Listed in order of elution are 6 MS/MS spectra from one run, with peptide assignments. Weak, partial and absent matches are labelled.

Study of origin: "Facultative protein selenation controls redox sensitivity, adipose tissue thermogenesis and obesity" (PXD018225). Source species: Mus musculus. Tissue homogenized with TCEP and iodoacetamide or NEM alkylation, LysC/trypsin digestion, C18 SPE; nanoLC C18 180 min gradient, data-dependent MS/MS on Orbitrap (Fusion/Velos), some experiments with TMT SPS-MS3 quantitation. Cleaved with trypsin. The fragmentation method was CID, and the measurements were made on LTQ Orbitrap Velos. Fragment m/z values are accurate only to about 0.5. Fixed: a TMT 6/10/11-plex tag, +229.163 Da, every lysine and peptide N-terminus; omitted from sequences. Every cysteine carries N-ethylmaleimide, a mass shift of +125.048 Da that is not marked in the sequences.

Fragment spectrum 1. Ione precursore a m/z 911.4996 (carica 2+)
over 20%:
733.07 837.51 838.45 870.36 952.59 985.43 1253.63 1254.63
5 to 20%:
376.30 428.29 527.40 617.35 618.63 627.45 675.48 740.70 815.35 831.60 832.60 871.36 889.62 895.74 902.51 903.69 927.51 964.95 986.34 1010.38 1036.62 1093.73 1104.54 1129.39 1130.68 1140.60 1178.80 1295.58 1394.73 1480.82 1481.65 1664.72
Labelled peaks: y1 376.30 | y6 837.51 | y7 952.59 | y9 1295.58 | y10 1394.73 | b2 428.29 | b3 527.40 | b5 870.36 | b6 985.43 | parent-H2O++ 902.51 | y6 isotope 838.45 | b5 isotope 871.36 | b6 isotope 986.34
Interpretation: VVVCDN[+0.9840]GTGFVK
ID confidence: favoured, 70%

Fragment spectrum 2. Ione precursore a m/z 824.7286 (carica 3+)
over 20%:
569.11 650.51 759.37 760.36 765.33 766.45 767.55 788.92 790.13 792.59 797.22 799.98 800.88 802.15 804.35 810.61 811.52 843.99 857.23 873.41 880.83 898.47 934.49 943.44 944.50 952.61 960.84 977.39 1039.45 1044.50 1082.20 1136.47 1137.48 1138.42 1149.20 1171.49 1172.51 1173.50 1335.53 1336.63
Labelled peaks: y6 766.45 | y7 952.61 | y8 1039.45 | y9 1136.47 | y9++ 569.11 | y10++ 650.51 | y12++ 799.98 | b5 759.37 | b7 943.44 | b8 1171.49 | y7-H2O 934.49 | b12-H2O++ 843.99 | b5 isotope 760.36
Interpretation: DVAEDLACYPSWEDHPLR via the M+2 peak
ID confidence: probable, 90%

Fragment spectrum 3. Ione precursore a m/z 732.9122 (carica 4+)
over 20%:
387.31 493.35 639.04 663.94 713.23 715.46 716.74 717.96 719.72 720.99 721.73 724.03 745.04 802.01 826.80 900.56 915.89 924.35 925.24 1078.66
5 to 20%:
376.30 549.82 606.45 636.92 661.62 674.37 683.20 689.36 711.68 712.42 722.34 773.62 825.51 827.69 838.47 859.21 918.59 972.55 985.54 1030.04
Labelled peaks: y6 985.54 | y6++ 493.35 | y8++ 639.04 | y10++ 745.04 | y11++ 802.01 | y13++ 915.89 | y15++ 1030.04 | y16++ 1078.66 | y16+++ 719.72 | b2 773.62 | b2++ 387.31 | b5++ 549.82 | b6++ 606.45 | b7++ 663.94 | b8++ 720.99 | b10++ 826.80 | b12++ or y14-H2O++ 972.55
Interpretation: WKPPMIDNPN[+0.9840]YQGIWKPR
ID confidence: favoured, 75%
Competing matches: WKPPMIDNPNYQ[+0.9840]GIWKPR (outside chance, 20%)

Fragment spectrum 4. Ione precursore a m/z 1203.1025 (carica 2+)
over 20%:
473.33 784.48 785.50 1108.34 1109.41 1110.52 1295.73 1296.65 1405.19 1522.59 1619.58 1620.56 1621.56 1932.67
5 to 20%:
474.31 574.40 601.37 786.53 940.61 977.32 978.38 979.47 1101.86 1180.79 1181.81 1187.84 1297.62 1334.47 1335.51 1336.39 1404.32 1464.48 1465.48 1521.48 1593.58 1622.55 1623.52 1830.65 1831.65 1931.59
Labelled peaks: y2 473.33 | y3 574.40 | y5 784.48 | y7 940.61 | y10 1295.73 | b4 978.38 | b5 1109.41 | b7 1335.51 | b8 1464.48 | b9 1521.48 | b10 1620.56 | b12 1830.65 | y2 isotope 474.31 | b4 isotope 979.47 | b5 isotope 1110.52 | b7 isotope 1336.39
Interpretation: CQ[+0.9840]YCMPEEGVPLTPK via the M+1 peak
ID confidence: probable, 85%
Competing matches: CQYCMPEEGVPLTPK via the M+2 peak (outside chance, 5%)

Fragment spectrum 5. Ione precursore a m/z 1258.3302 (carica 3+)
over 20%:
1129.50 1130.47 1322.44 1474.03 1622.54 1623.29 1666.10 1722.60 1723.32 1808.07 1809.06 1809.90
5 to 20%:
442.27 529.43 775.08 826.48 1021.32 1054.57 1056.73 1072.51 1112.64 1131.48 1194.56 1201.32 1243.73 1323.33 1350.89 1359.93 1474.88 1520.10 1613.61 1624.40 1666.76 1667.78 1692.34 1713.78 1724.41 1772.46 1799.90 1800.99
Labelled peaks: y9 1072.51 | y10 1129.50 | y22++ 1112.64 | y26++ 1359.93 | y27++ 1474.03 | y30++ 1622.54 | y31++ 1666.10 | y32++ 1722.60 | b2 442.27 | b3 529.43 | b6 826.48 | b11++ 775.08 | b14 1799.90 | b17++ 1021.32 | b18++ 1056.73 | b21++ 1201.32 | b23++ 1322.44 | b27++ 1520.10 | b30++ 1692.34 | b24++ or y26-H2O++ 1350.89 | y10 isotope 1130.47 | b14 isotope 1800.99
Interpretation: VLSPAECPQLRPPGAAVATTSLEGPQLSQESQR via the M+1 peak
ID confidence: probable, 90%

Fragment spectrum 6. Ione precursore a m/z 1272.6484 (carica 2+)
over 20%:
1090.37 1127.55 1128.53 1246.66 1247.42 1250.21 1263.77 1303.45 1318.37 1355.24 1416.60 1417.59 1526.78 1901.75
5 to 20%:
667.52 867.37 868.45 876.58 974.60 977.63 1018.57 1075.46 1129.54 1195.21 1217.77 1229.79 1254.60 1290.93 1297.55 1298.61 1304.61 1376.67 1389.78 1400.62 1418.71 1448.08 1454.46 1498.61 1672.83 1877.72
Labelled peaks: y4 667.52 | y6 867.37 | y8 1127.55 | y10 1297.55 | y13 1526.78 | y15 1901.75 | b6 1018.57 | b7 1075.46 | b11 1417.59 | b15 1877.72 | b11-NH3 1400.62 | parent-H2O++ 1263.77 | b11 isotope 1418.71
Interpretation: GGLWCFGGN[+0.9840]GLPYAESFGK
ID confidence: probable, 85%
Competing matches: GGLWCFGGNGLPYAESFGK via the M+1 peak (outside chance, 5%)